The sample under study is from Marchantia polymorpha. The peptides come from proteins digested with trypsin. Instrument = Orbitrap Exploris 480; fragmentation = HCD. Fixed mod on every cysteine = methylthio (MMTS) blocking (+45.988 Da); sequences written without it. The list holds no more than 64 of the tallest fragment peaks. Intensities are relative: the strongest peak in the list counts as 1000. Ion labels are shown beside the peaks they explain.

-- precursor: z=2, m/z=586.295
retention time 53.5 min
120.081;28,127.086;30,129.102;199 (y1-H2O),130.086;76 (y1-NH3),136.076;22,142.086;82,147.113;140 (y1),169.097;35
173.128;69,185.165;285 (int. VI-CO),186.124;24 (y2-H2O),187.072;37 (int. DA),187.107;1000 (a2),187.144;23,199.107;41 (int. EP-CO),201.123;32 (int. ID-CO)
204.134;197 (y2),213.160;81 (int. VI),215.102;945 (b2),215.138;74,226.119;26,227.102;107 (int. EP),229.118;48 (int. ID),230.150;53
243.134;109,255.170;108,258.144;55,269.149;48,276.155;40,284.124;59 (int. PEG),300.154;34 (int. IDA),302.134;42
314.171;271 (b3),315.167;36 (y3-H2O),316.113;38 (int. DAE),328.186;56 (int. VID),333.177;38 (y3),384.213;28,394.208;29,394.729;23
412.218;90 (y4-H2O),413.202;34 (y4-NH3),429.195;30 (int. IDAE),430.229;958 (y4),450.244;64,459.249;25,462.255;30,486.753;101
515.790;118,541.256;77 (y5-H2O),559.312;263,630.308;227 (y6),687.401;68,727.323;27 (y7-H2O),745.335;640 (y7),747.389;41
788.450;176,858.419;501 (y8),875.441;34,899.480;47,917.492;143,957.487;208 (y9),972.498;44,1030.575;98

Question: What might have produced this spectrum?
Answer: DVVIDAEPEGK
Confidence in the match: 0.99

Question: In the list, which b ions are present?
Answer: b2 and b3.

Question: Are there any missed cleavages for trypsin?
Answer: The peptide contains none.

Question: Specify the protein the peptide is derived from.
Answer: Ig-like domain-containing protein (MARPO_0023s0068, A0A2R6XCJ3), residues 1349 to 1359.

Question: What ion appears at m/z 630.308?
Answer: At m/z 630.308: y6, corresponding to the last 6 residues (AEPEGK), charge 1+.